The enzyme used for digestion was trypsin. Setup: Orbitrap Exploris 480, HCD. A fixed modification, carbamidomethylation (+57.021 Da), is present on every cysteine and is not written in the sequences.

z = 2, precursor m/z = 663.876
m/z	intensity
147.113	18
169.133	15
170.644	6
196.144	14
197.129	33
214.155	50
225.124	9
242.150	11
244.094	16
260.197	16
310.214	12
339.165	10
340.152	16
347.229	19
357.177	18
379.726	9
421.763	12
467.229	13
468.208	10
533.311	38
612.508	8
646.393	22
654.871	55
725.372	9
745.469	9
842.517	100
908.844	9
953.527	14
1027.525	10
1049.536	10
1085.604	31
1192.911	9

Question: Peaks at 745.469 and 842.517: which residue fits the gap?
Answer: The match is proline (P): gap 97.048, residue mass 97.053.

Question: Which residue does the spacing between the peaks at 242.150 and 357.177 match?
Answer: The gap is 115.027, which matches aspartate (D), residue mass 115.027.

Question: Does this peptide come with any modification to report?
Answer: No, none to report.

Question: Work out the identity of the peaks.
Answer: 147.113 = y1 +K, 260.197 = y2 +L, 347.229 = y3 +S, 533.311 = y4 +W, 646.393 = y5 +I, 745.469 = y6 +V, 842.517 = y7 +P, 421.763 = y7^2+, 1085.604 = y9 +DQ, 242.150 = b2 +QL, 357.177 = b3 +D, 225.124 = b2-NH3, 339.165 = b3-H2O, 340.152 = b3-NH3, 467.229 = b4-H2O, 468.208 = b4-NH3, 1049.536 = b9-H2O, 214.155 = a2, 654.871 = parent-H2O^2+, 169.133 = internal PV-CO, 197.129 = internal PV, 244.094 = internal DQ, 310.214 = internal PVI

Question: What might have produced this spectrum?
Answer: QLDQPVIWSLK (confident)

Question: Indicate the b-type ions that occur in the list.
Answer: b2 and b3.

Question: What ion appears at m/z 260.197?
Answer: Ion: y2. m/z: 260.197. Corresponds to the last 2 residues (LK), charge 1+.